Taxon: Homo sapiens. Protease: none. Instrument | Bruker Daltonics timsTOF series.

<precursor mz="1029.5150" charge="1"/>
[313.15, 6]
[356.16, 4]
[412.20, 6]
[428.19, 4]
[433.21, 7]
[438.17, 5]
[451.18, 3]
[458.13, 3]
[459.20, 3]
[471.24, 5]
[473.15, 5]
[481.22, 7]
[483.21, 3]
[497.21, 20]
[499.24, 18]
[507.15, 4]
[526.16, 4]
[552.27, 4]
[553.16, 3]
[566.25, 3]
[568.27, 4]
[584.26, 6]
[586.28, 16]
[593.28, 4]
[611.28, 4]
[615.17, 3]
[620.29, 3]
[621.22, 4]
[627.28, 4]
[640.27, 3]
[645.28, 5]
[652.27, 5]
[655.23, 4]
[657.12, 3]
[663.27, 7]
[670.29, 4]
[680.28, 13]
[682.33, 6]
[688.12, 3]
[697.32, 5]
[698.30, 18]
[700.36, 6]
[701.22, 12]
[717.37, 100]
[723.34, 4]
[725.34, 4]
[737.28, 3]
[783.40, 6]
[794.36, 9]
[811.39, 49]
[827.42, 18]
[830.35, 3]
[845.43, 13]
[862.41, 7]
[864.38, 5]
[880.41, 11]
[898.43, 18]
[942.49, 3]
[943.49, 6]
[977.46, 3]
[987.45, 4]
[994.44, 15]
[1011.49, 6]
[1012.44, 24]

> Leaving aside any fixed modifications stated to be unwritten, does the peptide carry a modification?
None.

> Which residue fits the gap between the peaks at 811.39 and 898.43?
For a gap of 87.04, the match is serine (S), with residue mass 87.03.

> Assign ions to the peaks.
717.37 [y7] | 845.43 [y8] | 313.15 [b3] | 584.26 [b6] | 698.30 [b7] | 811.39 [b8] | 898.43 [b9] | 827.42 [y8-H2O] | 566.25 [b6-H2O] | 794.36 [b8-NH3] | 880.41 [b9-H2O] | 783.40 [a8] | 499.24 [int PSSNL] | 586.28 [int PSSNLS] | 611.28 [int PQPSSN]

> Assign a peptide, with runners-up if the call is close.
SPQPSSNLSL
Confidence: 99%
Also possible: none

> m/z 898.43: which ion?
Ion b9 is the peak at m/z 898.43: the first 9 residues (SPQPSSNLS), charge 1+.

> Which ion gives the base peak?
m/z 717.37 = y7; the last 7 residues (PSSNLSL), charge 1+.

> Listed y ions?
y7 and y8.